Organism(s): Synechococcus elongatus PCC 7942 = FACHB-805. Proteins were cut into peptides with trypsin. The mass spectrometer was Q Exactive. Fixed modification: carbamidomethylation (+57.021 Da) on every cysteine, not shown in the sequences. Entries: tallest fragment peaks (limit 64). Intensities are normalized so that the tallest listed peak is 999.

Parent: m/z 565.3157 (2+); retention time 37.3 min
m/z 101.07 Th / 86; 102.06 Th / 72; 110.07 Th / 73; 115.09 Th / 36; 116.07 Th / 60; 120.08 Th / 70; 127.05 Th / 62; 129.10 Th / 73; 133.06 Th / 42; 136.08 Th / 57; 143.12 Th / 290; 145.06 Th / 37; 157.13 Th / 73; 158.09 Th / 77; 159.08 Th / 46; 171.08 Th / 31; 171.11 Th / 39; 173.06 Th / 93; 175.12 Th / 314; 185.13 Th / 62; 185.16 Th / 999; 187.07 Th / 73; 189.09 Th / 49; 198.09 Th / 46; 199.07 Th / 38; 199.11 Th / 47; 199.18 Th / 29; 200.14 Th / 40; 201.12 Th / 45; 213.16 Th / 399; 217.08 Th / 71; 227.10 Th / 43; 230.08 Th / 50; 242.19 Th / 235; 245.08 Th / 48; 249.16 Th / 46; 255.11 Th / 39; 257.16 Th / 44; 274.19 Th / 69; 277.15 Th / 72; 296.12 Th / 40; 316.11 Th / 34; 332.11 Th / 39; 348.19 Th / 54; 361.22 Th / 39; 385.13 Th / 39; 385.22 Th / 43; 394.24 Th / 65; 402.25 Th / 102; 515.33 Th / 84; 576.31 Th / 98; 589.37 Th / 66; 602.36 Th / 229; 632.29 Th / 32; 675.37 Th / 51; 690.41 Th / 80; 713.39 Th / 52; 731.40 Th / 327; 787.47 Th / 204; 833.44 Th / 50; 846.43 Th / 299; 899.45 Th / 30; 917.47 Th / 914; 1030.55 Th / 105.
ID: VLADESIQVR, probability 0.99
Calculated mass: 1128.6139 Da
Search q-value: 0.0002
Protein: PBS lyase HEAT-like repeat (Synpcc7942_1721, Q31MG8)
Species: Synechococcus elongatus
Measured neutral mass: 1128.617 Da
Fragment ions: 101.07 immonium Q; 102.06 immonium E; 157.13 int(LA-CO); 158.09 y1-NH3; 159.08 int(AD-CO); 175.12 y1; 185.13 int(LA); 185.16 a2; 187.07 int(AD); 189.09 int(ES-CO); 199.07 int(ES-H2O); 201.12 int(SI); 213.16 b2; 217.08 int(ES); 245.08 int(DE); 257.16 y2-NH3; 274.19 y2; 316.11 int(ADE); 332.11 int(DES); 385.22 y3-NH3; 402.25 y3; 515.33 y4; 602.36 y5; 713.39 y6-H2O; 731.40 y6; 846.43 y7; 899.45 y8-H2O; 917.47 y8; 1030.55 y9